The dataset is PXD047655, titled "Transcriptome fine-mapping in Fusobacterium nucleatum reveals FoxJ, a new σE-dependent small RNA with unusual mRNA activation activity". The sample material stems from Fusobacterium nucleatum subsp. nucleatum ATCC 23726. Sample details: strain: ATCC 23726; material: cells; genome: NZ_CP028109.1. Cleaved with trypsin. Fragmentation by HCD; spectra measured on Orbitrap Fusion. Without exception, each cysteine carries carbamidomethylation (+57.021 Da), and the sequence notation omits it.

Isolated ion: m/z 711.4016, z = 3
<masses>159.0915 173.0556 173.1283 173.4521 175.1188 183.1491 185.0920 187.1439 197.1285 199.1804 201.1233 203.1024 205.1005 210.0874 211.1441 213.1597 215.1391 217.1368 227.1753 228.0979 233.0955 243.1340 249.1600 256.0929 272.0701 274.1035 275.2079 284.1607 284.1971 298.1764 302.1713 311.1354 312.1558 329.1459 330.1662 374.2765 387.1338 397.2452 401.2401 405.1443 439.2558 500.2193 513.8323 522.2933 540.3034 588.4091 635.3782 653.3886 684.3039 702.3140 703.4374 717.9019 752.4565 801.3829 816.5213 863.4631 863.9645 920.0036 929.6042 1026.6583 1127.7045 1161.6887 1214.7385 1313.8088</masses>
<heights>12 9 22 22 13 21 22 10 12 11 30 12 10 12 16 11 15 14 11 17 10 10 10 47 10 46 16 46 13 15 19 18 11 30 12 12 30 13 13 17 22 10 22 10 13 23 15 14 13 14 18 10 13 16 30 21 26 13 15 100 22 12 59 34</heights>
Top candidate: N[Deamidated]GTMITTVVSTPLLDTIVKK
Match confidence: almost certain
Modified residues: deamidation on N1 | Monoisotopic mass: 2131.1810 Da | Precursor error: +0.9 ppm | Matched intensity: 73% | Source protein: Phosphoglucomutase/phosphomannomutase, alpha/beta/alpha domain II (pgm, D5RAG9) | Location: 364-383 | Precursor neutral mass: 2131.183 Da
What each peak is: 173.0556 -> b2, 173.1283 -> internal-TV-CO, 183.1491 -> internal-PL-CO, 185.0920 -> internal-TT-H2O, 187.1439 -> internal-IT-CO, 197.1285 -> internal-IT-H2O, 199.1804 -> internal-LL-CO, 201.1233 -> internal-TV, 203.1024 -> internal-TT, 205.1005 -> internal-TM-CO, 211.1441 -> internal-PL, 213.1597 -> internal-IV, 215.1391 -> internal-IT, 227.1753 -> internal-LL, 233.0955 -> internal-TM, 256.0929 -> b3-H2O, 274.1035 -> b3, 275.2079 -> y2, 284.1607 -> internal-TTV-H2O, 302.1713 -> internal-TTV, 312.1558 -> internal-LDT-H2O, 330.1662 -> internal-LDT, 374.2765 -> y3, 387.1338 -> b4-H2O, 401.2401 -> internal-TTVV, 405.1443 -> b4, 439.2558 -> internal-PLLD, 500.2193 -> b5-H2O, 513.8323 -> y9^2, 540.3034 -> internal-PLLDT, 588.4091 -> y5, 653.3886 -> internal-PLLDTI, 702.3140 -> b7-H2O, 703.4374 -> y6, 801.3829 -> b8-H2O, 816.5213 -> y7, 929.6042 -> y8, 1026.6583 -> y9, 1127.7045 -> y10, 1214.7385 -> y11, 1313.8088 -> y12